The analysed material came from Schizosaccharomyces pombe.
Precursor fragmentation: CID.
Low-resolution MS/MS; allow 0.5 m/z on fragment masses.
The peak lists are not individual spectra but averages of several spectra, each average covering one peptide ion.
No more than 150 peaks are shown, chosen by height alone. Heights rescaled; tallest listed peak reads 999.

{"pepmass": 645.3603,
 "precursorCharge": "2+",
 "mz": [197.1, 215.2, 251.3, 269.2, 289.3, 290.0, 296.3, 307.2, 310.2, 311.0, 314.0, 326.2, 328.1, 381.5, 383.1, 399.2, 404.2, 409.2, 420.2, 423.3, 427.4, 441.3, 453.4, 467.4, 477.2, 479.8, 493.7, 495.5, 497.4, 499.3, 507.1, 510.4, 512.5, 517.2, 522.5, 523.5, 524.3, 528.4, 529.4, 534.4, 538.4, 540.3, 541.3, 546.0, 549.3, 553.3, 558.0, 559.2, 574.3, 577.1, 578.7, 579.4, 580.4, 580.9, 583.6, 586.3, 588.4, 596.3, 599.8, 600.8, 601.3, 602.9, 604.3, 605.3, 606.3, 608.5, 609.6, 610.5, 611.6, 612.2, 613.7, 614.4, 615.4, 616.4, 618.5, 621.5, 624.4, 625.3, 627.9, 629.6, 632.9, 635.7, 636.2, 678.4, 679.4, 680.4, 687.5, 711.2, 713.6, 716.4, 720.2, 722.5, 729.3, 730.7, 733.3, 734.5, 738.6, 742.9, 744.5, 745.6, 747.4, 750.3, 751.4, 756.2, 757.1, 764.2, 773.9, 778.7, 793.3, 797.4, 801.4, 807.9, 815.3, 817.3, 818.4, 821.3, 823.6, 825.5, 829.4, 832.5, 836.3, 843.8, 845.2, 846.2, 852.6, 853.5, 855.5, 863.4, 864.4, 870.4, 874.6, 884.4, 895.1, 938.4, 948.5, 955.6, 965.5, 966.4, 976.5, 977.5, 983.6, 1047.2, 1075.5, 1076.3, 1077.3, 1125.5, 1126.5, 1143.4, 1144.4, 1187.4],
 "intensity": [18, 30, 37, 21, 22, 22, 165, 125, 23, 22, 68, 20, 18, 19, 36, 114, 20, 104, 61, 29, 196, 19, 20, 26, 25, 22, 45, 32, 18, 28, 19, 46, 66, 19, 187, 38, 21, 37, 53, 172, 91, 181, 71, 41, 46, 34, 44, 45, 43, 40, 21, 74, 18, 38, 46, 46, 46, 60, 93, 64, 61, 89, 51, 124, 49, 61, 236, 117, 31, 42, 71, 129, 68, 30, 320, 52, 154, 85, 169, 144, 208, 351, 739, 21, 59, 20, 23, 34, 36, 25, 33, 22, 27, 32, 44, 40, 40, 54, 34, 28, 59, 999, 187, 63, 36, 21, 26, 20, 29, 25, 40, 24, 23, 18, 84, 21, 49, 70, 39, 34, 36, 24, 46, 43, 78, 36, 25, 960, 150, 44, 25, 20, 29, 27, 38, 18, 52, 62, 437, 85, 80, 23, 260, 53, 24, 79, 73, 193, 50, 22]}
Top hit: LTVIITDNLC(cam)K
Estimated probability: 99%
Also possible: none
Mods: carbamidomethylation on C10 | Calculated monoisotopic mass: 1288.7061 Da | Matched intensity: 46% | Bonds covered: 8 of 10 | From protein: mRNA export factor elf1 (elf1, O14134) | Protein positions: 274-284 | Species: Schizosaccharomyces pombe
Assignments: b2-H2O at 197.1, b2 at 215.2, b3-H2O at 296.3, y2 at 307.2, a4 at 399.2, b4-H2O at 409.2, y3 at 420.2, b4 at 427.4, y4 at 534.4, y9++ at 538.4, b5 at 540.3, b5 M+1 at 541.3, parent-H2O++ at 636.2, y6 at 750.3, y6 M+1 at 751.4, y7 at 863.4, y7 M+1 at 864.4, b8 at 870.4, b9-H2O at 965.5, y8 at 976.5, y8 M+1 at 977.5, b9 at 983.6, y9 at 1075.5, y9 M+1 at 1076.3, b10 at 1143.4, b10 M+1 at 1144.4